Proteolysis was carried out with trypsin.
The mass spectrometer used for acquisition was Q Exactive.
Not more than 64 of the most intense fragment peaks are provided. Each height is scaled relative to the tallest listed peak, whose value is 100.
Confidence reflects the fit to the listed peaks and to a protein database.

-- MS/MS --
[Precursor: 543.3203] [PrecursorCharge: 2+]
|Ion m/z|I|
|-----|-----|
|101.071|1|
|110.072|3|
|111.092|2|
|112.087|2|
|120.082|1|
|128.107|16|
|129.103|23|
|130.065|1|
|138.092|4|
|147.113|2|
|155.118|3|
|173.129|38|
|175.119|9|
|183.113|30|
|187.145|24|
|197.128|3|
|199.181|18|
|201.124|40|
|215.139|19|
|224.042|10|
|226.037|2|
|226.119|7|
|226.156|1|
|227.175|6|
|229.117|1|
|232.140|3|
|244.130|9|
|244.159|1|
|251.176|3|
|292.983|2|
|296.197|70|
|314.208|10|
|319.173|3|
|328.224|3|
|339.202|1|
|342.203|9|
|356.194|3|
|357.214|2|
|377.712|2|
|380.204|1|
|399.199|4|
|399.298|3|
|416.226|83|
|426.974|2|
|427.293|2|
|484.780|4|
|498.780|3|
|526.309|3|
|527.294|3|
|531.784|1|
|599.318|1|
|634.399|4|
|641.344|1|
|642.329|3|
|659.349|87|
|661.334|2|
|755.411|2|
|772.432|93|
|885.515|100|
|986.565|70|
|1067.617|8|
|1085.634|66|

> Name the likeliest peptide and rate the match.
VTLLDKPSGR [99%]

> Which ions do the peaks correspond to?
112.087  immonium R-NH3
173.129  a2
175.119  y1
183.113  b2-H2O
187.145  TL-CO internal
197.128  TL-H2O internal
199.181  LL-CO internal
201.124  b2
215.139  TL internal
226.156  KP internal
227.175  LL internal
229.117  LD internal
232.140  y2
244.130  DK internal
296.197  b3-H2O
314.208  b3
319.173  y3
328.224  TLL internal
342.203  LLD internal
357.214  LDK internal
377.712  y7-H2O++
399.199  y4-NH3
399.298  a4
416.226  y4
427.293  b4
484.780  y9-H2O++
526.309  y5-H2O
527.294  y5-NH3
641.344  y6-H2O
659.349  y6
755.411  y7-NH3
772.432  y7
885.515  y8
986.565  y9
1085.634  p